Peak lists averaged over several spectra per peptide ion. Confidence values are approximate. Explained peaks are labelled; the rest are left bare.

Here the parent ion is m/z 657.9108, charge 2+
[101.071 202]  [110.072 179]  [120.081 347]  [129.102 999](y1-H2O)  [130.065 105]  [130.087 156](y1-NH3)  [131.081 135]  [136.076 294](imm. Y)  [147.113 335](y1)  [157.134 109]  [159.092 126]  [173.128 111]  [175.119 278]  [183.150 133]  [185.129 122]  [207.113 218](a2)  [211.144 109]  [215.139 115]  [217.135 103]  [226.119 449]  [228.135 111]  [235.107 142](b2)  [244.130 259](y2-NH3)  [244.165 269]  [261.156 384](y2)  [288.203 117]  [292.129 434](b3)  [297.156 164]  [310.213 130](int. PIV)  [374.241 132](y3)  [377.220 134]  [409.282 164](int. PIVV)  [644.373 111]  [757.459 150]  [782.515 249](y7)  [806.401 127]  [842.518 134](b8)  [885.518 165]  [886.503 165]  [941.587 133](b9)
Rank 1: AYGLKPIVVINK - 99%
Molecular formula: C63H107N15O15; Calculated mass: 1313.8071 Da; Matched intensity: 50%; Protein: Large ribosomal subunit assembly factor BipA (bipA, P0DTT0); Residues: 118-129; Organism: Escherichia coli; Stretches of unproven order: A1-Y2, L4-K5, P6-V8

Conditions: The sample derives from Escherichia coli. Method used for fragmentation: HCD.